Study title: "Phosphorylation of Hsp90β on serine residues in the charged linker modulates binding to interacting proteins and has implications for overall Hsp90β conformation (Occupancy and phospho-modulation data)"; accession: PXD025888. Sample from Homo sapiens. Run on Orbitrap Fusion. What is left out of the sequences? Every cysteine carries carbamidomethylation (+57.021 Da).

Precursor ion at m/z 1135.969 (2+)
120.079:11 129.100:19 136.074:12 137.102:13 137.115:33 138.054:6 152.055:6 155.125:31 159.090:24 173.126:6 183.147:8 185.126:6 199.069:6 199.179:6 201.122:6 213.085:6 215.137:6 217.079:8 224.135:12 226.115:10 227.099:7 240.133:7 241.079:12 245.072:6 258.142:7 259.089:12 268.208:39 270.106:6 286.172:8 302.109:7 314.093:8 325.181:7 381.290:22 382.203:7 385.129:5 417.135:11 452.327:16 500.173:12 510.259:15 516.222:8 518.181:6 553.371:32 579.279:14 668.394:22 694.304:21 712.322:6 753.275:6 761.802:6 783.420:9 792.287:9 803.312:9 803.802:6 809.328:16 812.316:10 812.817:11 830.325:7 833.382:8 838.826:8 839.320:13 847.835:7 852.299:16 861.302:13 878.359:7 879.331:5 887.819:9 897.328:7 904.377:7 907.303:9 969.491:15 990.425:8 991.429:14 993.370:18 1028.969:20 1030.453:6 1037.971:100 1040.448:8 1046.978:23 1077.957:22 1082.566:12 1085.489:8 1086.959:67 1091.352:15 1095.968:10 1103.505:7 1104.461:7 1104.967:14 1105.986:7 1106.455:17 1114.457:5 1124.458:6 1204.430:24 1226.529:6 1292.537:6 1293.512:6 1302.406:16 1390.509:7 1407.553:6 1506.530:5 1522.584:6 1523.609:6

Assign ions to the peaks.
155.13 = y1, 268.21 = y2, 381.29 = y3, 452.33 = y4, 553.37 = y5, 668.39 = y6, 783.42 = y7, 969.49 = y8, 224.14 = b2, 325.18 = b3, 382.20 = b4, 510.26 = b5, 792.29 = b7, 907.30 = b8, 1302.41 = b11, 137.12 = y1-H2O, 579.28 = b6-H3PO4, 694.30 = b7-H3PO4, 809.33 = b8-H3PO4, 1091.35 = b10-H3PO4, 1204.43 = b11-H3PO4, 1390.51 = b12-H3PO4, 753.28 = b13-H3PO4 2+, 861.30 = b15-H3PO4 2+, 1086.96 = precursor-H3PO4 2+, 286.17 = int. TAL, 417.14 = int. WDD, 518.18 = int. WDDT, 159.09 = immonium W

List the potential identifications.
#1 R[Label:13C(6)15N(4)]GTGQS[Phospho]DDS[Phospho]DIWDDTALIK[Label:13C(6)15N(2)] | confident, 99%

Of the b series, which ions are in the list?
b2, b3, b4, b5, b7, b8 and b11.